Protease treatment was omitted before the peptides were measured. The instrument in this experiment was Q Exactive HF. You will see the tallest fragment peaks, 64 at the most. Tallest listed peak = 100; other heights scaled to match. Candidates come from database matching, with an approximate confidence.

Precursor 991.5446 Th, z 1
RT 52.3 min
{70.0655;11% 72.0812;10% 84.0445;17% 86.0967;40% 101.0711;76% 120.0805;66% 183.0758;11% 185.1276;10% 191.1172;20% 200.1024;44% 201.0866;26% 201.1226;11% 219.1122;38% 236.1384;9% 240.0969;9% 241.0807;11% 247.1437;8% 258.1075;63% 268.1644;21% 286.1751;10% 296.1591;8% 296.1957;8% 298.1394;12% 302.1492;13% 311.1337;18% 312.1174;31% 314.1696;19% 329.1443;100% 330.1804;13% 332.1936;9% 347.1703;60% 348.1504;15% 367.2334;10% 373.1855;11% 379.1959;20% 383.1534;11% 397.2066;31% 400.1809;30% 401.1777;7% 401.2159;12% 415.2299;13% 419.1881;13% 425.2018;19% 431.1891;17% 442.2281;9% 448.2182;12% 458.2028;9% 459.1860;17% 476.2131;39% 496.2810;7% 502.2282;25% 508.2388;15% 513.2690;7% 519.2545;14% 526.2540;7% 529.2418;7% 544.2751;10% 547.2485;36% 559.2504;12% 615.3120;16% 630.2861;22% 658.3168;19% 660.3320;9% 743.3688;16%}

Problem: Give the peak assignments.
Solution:
m/z 72.0812: immonium V
m/z 84.0445: immonium E-H2O
m/z 86.0967: immonium L/I
m/z 101.0711: immonium Q
m/z 120.0805: immonium F
m/z 191.1172: a2+
m/z 219.1122: b2+
m/z 268.1644: ALT-H2O internal
m/z 286.1751: ALT internal
m/z 296.1591: EAL-H2O internal
m/z 311.1337: AQE-H2O internal
m/z 314.1696: EAL internal
m/z 329.1443: AQE internal
m/z 347.1703: b3+
m/z 400.1809: AQEA internal
m/z 442.2281: QEAL internal
m/z 448.2182: a4+
m/z 458.2028: b4-H2O+
m/z 459.1860: b4-NH3+
m/z 476.2131: b4+
m/z 519.2545: a5+
m/z 529.2418: b5-H2O+
m/z 547.2485: b5+
m/z 660.3320: b6+
m/z 743.3688: b7-H2O+

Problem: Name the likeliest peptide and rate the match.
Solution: FAQEALTVL
Probability: 98%

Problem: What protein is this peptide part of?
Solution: Serine/threonine-protein phosphatase 2A 65 kDa regulatory subunit A alpha isoform (PPP2R1A, P30153), residues 578 to 586.

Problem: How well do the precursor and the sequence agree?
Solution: The calculated value is m/z 991.5459, and the resulting error is -1.3 ppm.